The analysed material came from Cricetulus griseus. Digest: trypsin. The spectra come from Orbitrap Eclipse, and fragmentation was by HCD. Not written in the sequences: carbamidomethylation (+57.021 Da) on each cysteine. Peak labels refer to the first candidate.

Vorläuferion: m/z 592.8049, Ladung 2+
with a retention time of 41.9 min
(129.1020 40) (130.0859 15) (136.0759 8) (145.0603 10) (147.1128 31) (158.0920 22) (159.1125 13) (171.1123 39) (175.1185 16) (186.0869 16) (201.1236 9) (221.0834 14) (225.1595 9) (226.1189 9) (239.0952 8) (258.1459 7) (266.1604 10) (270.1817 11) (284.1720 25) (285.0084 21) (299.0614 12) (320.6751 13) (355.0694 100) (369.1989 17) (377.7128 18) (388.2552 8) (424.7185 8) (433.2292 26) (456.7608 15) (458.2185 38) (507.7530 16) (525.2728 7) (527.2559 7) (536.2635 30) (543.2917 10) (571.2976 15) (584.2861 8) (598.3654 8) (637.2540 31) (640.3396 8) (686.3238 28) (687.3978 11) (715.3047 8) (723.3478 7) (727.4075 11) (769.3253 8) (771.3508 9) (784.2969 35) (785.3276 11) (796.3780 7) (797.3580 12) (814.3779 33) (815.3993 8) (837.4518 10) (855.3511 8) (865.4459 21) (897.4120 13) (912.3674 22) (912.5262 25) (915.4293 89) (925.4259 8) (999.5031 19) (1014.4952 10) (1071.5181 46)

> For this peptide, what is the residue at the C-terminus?
K (lysine).

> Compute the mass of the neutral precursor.
Subtract 1.00728 from the m/z and multiply the result by 2: 1183.595 Da.

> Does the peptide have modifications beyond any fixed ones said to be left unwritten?
Nope.

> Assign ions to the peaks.
m/z 147.1128: y1
m/z 284.1720: y2
m/z 571.2976: y4
m/z 686.3238: y5
m/z 814.3779: y6
m/z 915.4293: y7
m/z 458.2185: y7^2
m/z 1014.4952: y8
m/z 507.7530: y8^2
m/z 1071.5181: y9
m/z 536.2635: y9^2
m/z 171.1123: b2
m/z 270.1817: b3
m/z 129.1020: y1-18
m/z 130.0859: y1-17
m/z 266.1604: y2-18
m/z 796.3780: y6-18
m/z 797.3580: y6-17
m/z 897.4120: y7-18
m/z 527.2559: y9-18^2
m/z 584.2861: precursor-17^2
m/z 258.1459: int. GVT

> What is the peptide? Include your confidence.
1. IGVTQDTWHK, 0.99